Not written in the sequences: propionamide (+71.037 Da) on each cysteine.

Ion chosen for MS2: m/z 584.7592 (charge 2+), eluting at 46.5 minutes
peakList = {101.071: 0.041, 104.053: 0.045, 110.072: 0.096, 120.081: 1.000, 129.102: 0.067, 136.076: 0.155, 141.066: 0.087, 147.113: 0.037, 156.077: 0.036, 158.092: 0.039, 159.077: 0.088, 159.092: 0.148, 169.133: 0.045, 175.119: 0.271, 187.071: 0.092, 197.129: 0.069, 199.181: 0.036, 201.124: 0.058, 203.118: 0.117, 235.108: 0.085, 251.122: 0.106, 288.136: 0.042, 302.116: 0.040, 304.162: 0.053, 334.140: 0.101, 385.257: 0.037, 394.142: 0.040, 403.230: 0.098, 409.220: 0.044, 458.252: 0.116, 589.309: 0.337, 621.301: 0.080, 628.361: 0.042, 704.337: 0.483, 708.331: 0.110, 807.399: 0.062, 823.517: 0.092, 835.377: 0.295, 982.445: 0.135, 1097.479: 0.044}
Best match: ADFMDWVER
Match confidence: 99%
Modified residues: none | Calculated mass: 1167.5019 Da | Precursor mass error: +1.7 ppm | Matched intensity: 67% | Cleavages seen: 8 of 8 | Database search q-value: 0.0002
Peak identities: y1 +R at 175.119, y2 +E at 304.162, y3 +V at 403.230, y4 +W at 589.309, y5 +D at 704.337, y6 +M at 835.377, y7 +F at 982.445, y8 +D at 1097.479, b2 +AD at 187.071, b3 +F at 334.140, y1-17 at 158.092, a2 at 159.077, int DW at 302.116, int DFM at 394.142, imm(M) at 104.053, imm(F) at 120.081, imm(W) at 159.092

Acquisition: Enzymatic digestion was performed using trypsin. Which instrument? Q Exactive.